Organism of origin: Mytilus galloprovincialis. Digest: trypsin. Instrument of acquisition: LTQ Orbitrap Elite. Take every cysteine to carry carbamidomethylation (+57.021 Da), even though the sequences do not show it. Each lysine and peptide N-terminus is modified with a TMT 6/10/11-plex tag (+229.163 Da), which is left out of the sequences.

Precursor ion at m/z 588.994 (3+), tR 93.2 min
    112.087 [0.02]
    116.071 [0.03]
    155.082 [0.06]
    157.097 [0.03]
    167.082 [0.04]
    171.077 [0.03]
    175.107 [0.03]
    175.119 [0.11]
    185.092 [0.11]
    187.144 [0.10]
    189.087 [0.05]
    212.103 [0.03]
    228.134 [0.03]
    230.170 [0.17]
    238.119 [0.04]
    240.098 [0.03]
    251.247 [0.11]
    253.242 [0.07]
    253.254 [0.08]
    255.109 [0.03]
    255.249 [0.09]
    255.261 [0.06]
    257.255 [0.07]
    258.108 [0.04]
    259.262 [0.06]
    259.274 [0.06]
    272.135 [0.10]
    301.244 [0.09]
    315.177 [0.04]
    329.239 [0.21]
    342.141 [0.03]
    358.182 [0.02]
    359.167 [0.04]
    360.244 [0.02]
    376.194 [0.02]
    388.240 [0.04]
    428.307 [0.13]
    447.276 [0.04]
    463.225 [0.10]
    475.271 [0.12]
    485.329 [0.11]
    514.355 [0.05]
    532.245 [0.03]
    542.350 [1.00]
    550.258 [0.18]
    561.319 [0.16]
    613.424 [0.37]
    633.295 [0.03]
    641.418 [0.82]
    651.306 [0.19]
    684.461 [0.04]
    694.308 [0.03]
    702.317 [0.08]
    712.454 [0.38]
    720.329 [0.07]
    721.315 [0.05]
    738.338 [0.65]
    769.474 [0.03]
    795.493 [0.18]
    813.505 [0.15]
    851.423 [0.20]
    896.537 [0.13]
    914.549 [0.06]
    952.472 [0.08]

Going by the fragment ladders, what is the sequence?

Neutral mass 1763.960 Da (precursor m/z 588.994, 3+).

y fragments, read from the C-terminus, starting with one water and one proton (19.018):
y1 175.119: +156.101 = R
y3 376.194: +201.075 = possibly N + S (order not shown)
y4 463.225: +87.031 = S
y5 550.258: +87.033 = S
y6 651.306: +101.048 = T
y7 738.338: +87.032 = S
y8 851.423: +113.085 = L/I
y9 952.472: +101.049 = T
MH+ exceeds the last y ion by 812.50, corresponding to a gap of unknown composition

From a start of one proton (1.007), the b ions read from the N-terminal end:
b1 329.239: +328.232 = V with the terminal +229.16
b2 428.307: +99.068 = V
b3 485.329: +57.022 = G
b4 542.350: +57.021 = G
b5 641.418: +99.068 = V
b6 712.454: +71.036 = A
b7 813.505: +101.051 = T
b8 914.549: +101.044 = T

Sequence with mass gaps: VVGGVATTLSTSS[gap 201.075]R. Mass does not tell L from I, so L stands for either.

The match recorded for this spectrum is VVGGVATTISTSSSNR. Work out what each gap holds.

201.075: SN, 201.075 by calculation
The whole peptide comes to 1763.958 Da, against 1763.960 measured.

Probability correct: 99%
Fragment assignments:
Imm-R-NH3 112.087
internal-VG 157.097
internal-ST-H2O 171.077
y1+ 175.119
internal-ST 189.087
internal-GVA 228.134
whole tag 230.170
y2-NH3+ 272.135
a1+ 301.244
b1+ 329.239
y3-H2O+ 358.182
y3-NH3+ 359.167
y3+ 376.194
b2+ 428.307
y4+ 463.225
b3+ 485.329
a4+ 514.355
y5-H2O+ 532.245
b4+ 542.350
y5+ 550.258
a5+ 613.424
y6-H2O+ 633.295
b5+ 641.418
y6+ 651.306
a6+ 684.461
b6+ 712.454
y7-H2O+ 720.329
y7-NH3+ 721.315
y7+ 738.338
b7-H2O+ 795.493
b7+ 813.505
y8+ 851.423
b8-H2O+ 896.537
b8+ 914.549
y9+ 952.472